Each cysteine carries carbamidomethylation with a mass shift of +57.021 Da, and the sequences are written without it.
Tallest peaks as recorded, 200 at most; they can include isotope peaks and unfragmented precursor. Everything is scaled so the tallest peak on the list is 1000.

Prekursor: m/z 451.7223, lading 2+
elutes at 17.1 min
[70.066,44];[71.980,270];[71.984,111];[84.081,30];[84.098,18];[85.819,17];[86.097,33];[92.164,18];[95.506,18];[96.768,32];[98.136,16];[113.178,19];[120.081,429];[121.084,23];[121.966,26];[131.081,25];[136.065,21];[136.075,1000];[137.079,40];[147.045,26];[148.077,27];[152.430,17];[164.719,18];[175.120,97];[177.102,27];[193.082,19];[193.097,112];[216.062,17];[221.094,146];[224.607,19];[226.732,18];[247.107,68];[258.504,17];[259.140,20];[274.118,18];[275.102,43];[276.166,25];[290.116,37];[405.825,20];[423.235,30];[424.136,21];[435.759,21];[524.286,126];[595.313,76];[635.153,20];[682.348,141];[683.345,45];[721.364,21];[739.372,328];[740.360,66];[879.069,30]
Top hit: YGSATFTR
Confidence in the match: 0.99
Modifications: none | Molecular formula: C40H59N11O13 | Precursor mass error: +0.7 ppm | Bonds covered: 7 of 7 | Neutral mass: 901.430 Da
Fragment annotation:
- 136.075: imm Y
- 120.081: imm F
- 739.372: y7
- 221.094: b2
- 682.348: y6
- 524.286: y4
- 193.097: a2
- 175.120: y1
- 595.313: y5
- 683.345: y6 13C
- 137.079: imm Y 13C
- 290.116: b3-H2O
- 423.235: y3
- 276.166: y2
- 121.084: imm F 13C
- 721.364: y7-H2O
- 259.140: y2-NH3

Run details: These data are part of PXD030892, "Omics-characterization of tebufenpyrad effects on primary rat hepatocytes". The sample under study is from Rattus norvegicus. The study examines how the pesticide and mitochondrial complex I inhibitor tebufenpyrad affects liver cells using proteomics. Primary rat hepatocytes were exposed for 24 hours to tebufenpyrad or a DMSO solvent control in triplicate, and both cell lysates and culture media (secretome) were analysed. Cells lysed in IP lysis buffer; media proteins acetone-precipitated; urea denaturation, TCEP reduction, iodoacetamide alkylation, trypsin digestion, C18 tip desalting; LC-MS/MS on Q Exactive. Recorded for this sample: treatment: vehicle (DMSO); dose: 0 µM (1% DMSO); time: 24 h. Peptides were generated by digestion with trypsin. Instrument = Q Exactive.